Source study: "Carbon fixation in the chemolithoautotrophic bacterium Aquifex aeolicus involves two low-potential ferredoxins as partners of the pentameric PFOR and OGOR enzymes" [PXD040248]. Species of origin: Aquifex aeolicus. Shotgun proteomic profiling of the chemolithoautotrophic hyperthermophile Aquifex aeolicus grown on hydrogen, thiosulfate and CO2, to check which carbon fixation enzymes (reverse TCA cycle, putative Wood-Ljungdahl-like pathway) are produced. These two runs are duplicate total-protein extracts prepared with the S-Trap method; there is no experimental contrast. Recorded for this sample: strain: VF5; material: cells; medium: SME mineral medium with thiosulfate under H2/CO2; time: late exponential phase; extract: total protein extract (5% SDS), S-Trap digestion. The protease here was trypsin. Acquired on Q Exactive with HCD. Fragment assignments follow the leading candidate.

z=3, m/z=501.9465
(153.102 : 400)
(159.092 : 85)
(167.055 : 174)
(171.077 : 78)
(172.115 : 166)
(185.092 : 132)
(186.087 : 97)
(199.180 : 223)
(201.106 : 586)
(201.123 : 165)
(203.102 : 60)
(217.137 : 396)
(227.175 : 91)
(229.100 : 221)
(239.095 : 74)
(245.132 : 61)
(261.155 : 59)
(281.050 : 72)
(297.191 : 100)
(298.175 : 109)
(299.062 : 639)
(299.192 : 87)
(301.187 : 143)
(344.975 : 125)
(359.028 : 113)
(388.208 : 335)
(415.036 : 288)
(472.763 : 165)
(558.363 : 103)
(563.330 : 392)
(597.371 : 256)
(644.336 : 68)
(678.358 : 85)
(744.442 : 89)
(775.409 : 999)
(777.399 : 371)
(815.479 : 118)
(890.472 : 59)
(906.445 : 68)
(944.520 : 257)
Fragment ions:
301.187: y3
597.371: y6
299.192: y6++
944.520: y9
472.763: y9++
245.132: b2
217.137: a2
Peptide matches:
* MITTIPSYPAKPGK (prob. 0.65)